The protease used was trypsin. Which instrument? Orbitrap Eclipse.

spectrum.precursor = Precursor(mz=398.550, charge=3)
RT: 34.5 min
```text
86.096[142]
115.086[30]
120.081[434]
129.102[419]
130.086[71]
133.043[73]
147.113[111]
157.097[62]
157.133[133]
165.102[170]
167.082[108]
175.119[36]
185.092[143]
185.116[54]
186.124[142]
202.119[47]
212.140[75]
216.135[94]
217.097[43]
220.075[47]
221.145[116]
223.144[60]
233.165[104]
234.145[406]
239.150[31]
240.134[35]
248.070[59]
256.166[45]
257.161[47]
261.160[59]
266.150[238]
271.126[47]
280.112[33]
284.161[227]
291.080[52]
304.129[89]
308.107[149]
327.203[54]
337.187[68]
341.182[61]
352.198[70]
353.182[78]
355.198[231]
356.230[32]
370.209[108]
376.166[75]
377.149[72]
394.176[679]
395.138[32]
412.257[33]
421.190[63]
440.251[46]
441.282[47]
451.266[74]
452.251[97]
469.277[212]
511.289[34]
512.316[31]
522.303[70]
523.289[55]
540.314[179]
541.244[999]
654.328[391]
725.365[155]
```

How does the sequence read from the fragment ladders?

The 3+ precursor at m/z 398.550 corresponds to a neutral mass of 1192.628 Da.

y series, read from the C-terminus, starting from water plus a proton (19.018):
y1 147.113: +128.095 = K
y2 234.145: +87.032 = S
y3 394.176: +160.031 = C(+57.02)
y4 541.244: +147.068 = F
y5 654.328: +113.084 = L/I
y6 725.365: +71.037 = A
How far from the last y ion to MH+? 468.27 = a gap, left open

Starting from a proton (1.007), the b series reads from the N-terminus:
b2 186.124: +185.117 = tentatively G + K, order unknown
b4 370.209: +184.085 = tentatively P + S, order unknown
b5 469.277: +99.068 = V
b6 540.314: +71.037 = A

Reading, N- to C-terminus: [gap 185.117][gap 184.085]VALFC(+57.02)SK (unresolved stretches are given as masses). Read L as L or I.

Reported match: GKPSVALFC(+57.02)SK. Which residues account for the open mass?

GK accounts for the 185.117 gap (calc. 185.116).
PS accounts for the 184.085 gap (calc. 184.085).
Total: 1192.627 Da calculated, 1192.628 Da from the precursor.

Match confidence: near certain
Fragment assignments:
- 147.113: y1
- 234.145: y2
- 394.176: y3
- 541.244: y4
- 271.126: y4^2+
- 654.328: y5
- 725.365: y6
- 186.124: b2
- 370.209: b4
- 469.277: b5
- 540.314: b6
- 327.203: b7^2+
- 129.102: y1-18
- 130.086: y1-17
- 216.135: y2-18
- 376.166: y3-18
- 377.149: y3-17
- 266.150: b3-17
- 352.198: b4-18
- 353.182: b4-17
- 451.266: b5-18
- 452.251: b5-17
- 522.303: b6-18
- 523.289: b6-17
- 441.282: a5
- 512.316: a6
- 157.097: int. PS-28
- 167.082: int. PS-18
- 185.092: int. PS
- 220.075: int. C(+57.02)S-28
- 233.165: int. LF-28
- 248.070: int. C(+57.02)S
- 261.160: int. LF
- 280.112: int. FC(+57.02)-28
- 284.161: int. PSV
- 308.107: int. FC(+57.02)
- 355.198: int. PSVA
- 395.138: int. FC(+57.02)S
- 412.257: int. KPSV
- 421.190: int. LFC(+57.02)
- 86.096: imm. L/I
- 120.081: imm. F
- 133.043: imm. C(cam)